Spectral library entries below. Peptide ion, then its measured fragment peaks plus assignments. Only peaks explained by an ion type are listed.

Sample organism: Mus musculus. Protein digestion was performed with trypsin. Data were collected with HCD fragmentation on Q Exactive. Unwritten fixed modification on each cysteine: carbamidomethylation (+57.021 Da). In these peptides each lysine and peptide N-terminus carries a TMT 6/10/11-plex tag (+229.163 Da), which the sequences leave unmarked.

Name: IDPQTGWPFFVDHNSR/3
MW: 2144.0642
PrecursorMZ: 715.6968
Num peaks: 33
110.072 481 H immonium
120.081 272 F immonium
159.092 966 W immonium
175.119 132 y1
217.134 261 PF-CO internal
226.119 66 PQ internal
230.170 851 intact tag
245.128 188 PF internal
252.109 77 HN internal
253.093 53 DH internal
315.259 130 a1
343.254 240 b1
392.197 87 PFF internal
458.281 999 b2
496.226 54 y4-NH3
513.253 652 y4
555.334 75 b3
559.773 54 y9(2+)
628.279 153 y5
655.398 53 a4
683.392 179 b4
727.348 149 y6
766.430 52 b5-H2O
784.441 80 b5
813.467 52 a6
823.450 61 b6-H2O
841.462 400 b6
874.417 235 y7
999.546 149 a7
1021.485 124 y8
1027.541 88 b7
1101.514 50 y9-NH3
1118.537 346 y9
Estimated confidence: secure

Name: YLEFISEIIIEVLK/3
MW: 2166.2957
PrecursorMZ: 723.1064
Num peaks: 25
102.055 80 E immonium
120.081 493 F immonium
199.181 132 II-CO internal
201.123 47 IS internal
227.175 52 II internal
230.170 368 intact tag
243.134 143 LE internal
376.275 999 y1
393.232 60 b1
489.359 714 y2
506.317 73 b2
588.427 379 y3
635.359 411 b3
717.471 358 y4
764.418 48 b4-H2O
782.428 754 b4
830.553 231 y5
895.511 346 b5
964.534 266 b6-H2O
982.545 143 b6
1083.587 51 a7
1084.594 53 a7 isotope
1093.577 234 b7-H2O
1111.588 618 b7
1224.668 240 b8
Estimated confidence: secure